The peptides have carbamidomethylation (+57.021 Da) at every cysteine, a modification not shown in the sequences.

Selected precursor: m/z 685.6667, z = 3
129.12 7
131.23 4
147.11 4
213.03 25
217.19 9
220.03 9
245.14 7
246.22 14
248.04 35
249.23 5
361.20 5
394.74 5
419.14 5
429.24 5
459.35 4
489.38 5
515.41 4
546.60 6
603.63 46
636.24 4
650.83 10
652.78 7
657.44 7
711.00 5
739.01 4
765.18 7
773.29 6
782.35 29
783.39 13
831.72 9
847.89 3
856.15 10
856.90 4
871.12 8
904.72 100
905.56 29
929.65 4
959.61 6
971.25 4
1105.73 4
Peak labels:
| m/z | ion |
|---|---|
| 147.11 | y1 +K |
| 246.22 | y2 +V |
| 361.20 | y3 +D |
| 489.38 | y4 +K |
| 245.14 | y4++ |
| 1105.73 | y9 |
| 739.01 | y13++ |
| 782.35 | y14++ +S |
| 856.15 | y15++ +F |
| 904.72 | y16++ +P |
| 603.63 | y16+++ |
| 248.04 | b2 +SC |
| 636.24 | b6 |
| 765.18 | b7 +E |
| 847.89 | b15++ |
| 129.12 | y1-H2O |
| 650.83 | y17-H2O+++ |
| 515.41 | b10-H2O++ |
| 220.03 | a2 |
First choice: SCPFSGENAPKIDYKDVK
Certainty: 99%
Close rivals: none
PTMs: only the fixed ones | Elemental formula: C90H139N23O30S | Calculated monoisotopic mass: 2053.9779 Da | Bonds covered: 11 of 17 | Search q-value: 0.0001 | Protein match: Small ribosomal subunit protein bS18 (rpsR, A9W8G3) | Neutral mass: 2053.978 Da | Residues whose order the peaks leave open: S1-C2, N8-A9, P10-Y14

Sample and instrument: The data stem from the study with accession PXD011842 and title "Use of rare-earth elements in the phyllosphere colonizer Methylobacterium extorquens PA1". Sample from Methylorubrum extorquens PA1. Sample conditions: strain: PA1; material: bacterial cells. Cleaved with trypsin. Mass spectrometer: Orbitrap Fusion. Fragmentation method: HCD. Fragments were measured at unit resolution, so match them within 0.5 m/z.